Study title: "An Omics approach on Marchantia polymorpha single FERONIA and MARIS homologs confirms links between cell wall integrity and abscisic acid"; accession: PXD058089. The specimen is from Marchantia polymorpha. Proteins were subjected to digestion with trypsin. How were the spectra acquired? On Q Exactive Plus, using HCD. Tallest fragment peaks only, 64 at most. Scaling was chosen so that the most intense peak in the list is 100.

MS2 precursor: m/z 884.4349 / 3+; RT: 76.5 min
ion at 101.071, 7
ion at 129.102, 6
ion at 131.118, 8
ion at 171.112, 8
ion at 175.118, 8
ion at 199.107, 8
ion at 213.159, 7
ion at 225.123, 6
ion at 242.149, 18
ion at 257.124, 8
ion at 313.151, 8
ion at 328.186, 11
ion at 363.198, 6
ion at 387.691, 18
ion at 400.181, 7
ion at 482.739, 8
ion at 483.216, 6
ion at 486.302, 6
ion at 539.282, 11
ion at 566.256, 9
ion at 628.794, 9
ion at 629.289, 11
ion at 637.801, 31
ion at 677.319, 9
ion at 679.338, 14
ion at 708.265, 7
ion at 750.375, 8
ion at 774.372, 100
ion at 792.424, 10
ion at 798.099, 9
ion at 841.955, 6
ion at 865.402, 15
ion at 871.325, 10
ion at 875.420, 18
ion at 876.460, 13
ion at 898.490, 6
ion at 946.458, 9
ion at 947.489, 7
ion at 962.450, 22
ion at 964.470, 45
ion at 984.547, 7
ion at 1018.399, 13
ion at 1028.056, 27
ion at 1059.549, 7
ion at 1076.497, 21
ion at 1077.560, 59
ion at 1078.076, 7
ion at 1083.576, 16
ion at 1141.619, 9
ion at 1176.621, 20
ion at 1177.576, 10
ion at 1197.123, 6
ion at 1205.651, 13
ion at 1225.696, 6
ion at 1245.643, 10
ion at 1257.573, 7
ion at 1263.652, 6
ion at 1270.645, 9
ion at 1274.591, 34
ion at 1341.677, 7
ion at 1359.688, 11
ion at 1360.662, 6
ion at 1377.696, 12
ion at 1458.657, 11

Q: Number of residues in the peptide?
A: Length: 25 residues.

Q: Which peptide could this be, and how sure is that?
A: EAVEHIADVLVSNPTNSTPGQESTR (confidence 0.99)

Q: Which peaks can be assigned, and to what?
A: 175.118 (y1+), 363.198 (y3+), 677.319 (y6+), 774.372 (y7+), 387.691 (y7++), 875.420 (y8+), 962.450 (y9+), 1076.497 (y10+), 1274.591 (y12+), 637.801 (y12++), 566.256 (b5+), 679.338 (b6+), 750.375 (b7+), 865.402 (b8+), 964.470 (b9+), 482.739 (b9++), 1077.560 (b10+), 539.282 (b10++), 1176.621 (b11+), 1263.652 (b12+), 1377.696 (b13+), 1257.573 (y12-NH3+), 628.794 (y12-H2O++), 629.289 (y12-NH3++), 946.458 (b9-H2O+), 1059.549 (b10-H2O+), 1245.643 (b12-H2O+), 1359.688 (b13-H2O+), 1360.662 (b13-NH3+), 171.112 (internal AV), 199.107 (internal PT), 213.159 (internal VL), 313.151 (internal NPT), 328.186 (internal DVL), 400.181 (internal SNPT), 101.071 (imm Q)